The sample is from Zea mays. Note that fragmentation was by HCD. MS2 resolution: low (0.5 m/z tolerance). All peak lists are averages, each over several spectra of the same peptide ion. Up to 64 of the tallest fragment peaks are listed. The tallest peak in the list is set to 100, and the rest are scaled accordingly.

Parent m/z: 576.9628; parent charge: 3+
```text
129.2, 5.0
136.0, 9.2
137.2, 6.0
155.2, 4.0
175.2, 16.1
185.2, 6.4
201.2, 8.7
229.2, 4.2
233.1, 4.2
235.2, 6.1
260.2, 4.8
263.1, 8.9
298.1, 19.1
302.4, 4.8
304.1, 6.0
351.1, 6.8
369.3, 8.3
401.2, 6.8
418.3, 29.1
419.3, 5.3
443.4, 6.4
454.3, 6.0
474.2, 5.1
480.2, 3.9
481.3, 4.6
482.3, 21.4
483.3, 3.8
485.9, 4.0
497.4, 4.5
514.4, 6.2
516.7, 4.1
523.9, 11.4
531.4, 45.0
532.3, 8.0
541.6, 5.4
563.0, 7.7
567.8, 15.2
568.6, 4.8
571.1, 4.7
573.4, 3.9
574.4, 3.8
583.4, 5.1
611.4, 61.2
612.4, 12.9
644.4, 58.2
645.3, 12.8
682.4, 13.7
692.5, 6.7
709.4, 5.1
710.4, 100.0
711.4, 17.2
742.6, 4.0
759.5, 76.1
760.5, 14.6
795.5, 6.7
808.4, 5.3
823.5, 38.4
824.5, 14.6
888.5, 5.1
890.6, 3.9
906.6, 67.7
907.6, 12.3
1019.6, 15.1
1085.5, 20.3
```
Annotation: y1 +R 175.2; y2 +E 304.1; y3 +N 418.3; y4 +L 531.4; y5 +L 644.4; y6 +D 759.5; y7 +F 906.6; y8 +L 1019.6; b2 +HC(+57.02) 298.1; b3 +A 369.3; b3^2+ 185.2; b4 +L 482.3; b5 +E 611.4; b6 +V 710.4; b7 +L 823.5; b8^2+ +F 485.9; b9 +D 1085.5; y3-17 401.2; y4-17 514.4; y7-18 888.5; b3-18 351.1; a5 583.4; a6 682.4; y3 isotope 419.3; b4 isotope 483.3; y4 isotope 532.3; b5 isotope 612.4; y5 isotope 645.3; b6 isotope 711.4; y6 isotope 760.5; b7 isotope 824.5; y7 isotope 907.6
ID: HC(+57.02)ALEVLFDLLNER, probability 99%
Modified residues: carbamidomethylation on C2; Elemental formula: C76H121N21O23S; Calculated mass: 1727.8665 Da; Matched intensity: 80%; Backbone bonds with an ion: 12 of 13